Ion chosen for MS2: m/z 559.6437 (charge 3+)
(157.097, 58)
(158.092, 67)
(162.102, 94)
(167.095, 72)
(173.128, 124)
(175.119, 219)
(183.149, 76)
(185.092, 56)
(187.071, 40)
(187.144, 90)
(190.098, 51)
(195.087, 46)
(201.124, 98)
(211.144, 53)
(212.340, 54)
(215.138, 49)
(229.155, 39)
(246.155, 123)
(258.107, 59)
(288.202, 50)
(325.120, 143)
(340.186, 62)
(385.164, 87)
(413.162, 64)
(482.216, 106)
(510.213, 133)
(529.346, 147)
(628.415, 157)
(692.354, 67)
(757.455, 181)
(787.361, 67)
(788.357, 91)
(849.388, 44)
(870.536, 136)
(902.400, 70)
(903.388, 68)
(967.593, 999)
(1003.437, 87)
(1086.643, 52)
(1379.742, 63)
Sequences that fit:
1) LSPSMGHPLEVGLALR 99%
Elemental formula: C74H125N21O21S | Intensity explained: 65% | Bond coverage: 9 of 15 | From protein: Mediator of RNA polymerase II transcription subunit 16 (MED16, Q9Y2X0) | Location: 457-472
Ions assigned: 157.097 is internal VG; 158.092 is y1-NH3; 173.128 is a2; 175.119 is y1; 183.149 is internal PL-CO; 185.092 is internal SP; 195.087 is internal GH; 201.124 is b2; 211.144 is internal PL; 288.202 is y2; 340.186 is internal PLE; 413.162 is internal SMGH; 510.213 is internal PSMGH; 529.346 is y5; 628.415 is y6; 757.455 is y7; 870.536 is y8; 967.593 is y9; 1086.643 is y10-H2O; 1379.742 is y13

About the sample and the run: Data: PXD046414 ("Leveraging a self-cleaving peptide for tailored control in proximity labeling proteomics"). The sample comes from Homo sapiens. Peptides were generated by digestion with trypsin. Data acquired on Q Exactive HF. The peak lists were processed by MaxQuant, which moves fragments of known charge to their 1+ m/z.